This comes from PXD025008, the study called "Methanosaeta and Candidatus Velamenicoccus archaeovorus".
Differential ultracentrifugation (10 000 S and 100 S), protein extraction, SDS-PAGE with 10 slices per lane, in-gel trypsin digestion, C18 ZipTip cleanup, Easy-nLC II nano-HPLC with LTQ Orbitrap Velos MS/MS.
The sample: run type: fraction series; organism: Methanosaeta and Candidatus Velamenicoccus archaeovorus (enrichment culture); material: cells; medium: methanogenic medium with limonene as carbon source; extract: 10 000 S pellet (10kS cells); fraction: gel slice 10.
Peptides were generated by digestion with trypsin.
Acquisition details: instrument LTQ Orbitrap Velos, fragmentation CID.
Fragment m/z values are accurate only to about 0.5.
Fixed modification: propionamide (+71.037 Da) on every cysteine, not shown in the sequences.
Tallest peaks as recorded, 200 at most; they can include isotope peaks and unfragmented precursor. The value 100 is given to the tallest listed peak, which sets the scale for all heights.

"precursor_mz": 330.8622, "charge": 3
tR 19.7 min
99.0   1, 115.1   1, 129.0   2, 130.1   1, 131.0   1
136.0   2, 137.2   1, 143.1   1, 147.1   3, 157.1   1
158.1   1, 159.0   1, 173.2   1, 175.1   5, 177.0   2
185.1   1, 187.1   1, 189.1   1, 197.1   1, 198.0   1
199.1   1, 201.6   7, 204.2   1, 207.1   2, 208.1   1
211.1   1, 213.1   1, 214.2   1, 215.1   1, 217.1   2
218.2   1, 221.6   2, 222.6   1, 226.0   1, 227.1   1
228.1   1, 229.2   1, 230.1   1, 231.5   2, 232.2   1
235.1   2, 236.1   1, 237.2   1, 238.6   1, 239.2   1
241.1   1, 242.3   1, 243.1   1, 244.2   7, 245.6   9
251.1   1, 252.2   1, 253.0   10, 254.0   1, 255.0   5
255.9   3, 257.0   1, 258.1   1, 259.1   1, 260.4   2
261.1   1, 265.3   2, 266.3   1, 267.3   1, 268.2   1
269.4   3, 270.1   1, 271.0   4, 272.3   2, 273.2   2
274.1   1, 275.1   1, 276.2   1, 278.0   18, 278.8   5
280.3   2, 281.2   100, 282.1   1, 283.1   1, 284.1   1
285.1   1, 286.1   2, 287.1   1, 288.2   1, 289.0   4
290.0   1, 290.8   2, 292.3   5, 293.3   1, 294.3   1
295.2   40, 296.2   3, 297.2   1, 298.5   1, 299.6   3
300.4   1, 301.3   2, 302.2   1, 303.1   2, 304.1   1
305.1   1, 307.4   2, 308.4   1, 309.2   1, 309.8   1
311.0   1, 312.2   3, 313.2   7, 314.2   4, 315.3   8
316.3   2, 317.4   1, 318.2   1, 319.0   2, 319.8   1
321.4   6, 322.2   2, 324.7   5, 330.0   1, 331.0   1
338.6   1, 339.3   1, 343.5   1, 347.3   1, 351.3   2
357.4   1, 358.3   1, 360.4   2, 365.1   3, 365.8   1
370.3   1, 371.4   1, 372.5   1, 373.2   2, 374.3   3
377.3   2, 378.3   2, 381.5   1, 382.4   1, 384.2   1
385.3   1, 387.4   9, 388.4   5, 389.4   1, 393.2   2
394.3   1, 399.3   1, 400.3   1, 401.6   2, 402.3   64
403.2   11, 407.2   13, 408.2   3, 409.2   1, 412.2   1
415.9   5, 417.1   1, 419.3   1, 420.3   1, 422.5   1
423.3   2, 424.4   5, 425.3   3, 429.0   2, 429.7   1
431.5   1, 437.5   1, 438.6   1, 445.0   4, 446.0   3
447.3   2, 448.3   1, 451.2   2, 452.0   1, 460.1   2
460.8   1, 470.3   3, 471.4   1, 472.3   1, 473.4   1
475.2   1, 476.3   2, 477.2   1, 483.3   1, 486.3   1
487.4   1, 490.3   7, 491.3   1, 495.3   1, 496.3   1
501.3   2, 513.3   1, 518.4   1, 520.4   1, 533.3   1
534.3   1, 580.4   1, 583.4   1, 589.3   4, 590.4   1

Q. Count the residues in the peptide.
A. Number of residues: 10.

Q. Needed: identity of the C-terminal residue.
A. It is lysine (K).

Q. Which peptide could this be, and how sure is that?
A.
* AAHLPVSAPK, probability 99%

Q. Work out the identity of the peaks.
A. 147.1 (y1) | 244.2 (y2) | 245.6 (b5++) | 280.3 (b3) | 295.2 (b6++) | 315.3 (y3) | 393.2 (b4) | 402.3 (y4) | 403.2 (y4 isotope) | 490.3 (b5) | 491.3 (b5 isotope) | 589.3 (b6) | 590.4 (b6 isotope)

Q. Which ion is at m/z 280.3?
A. The signal at m/z 280.3 corresponds to b3, namely the first 3 residues (AAH), charge 1+.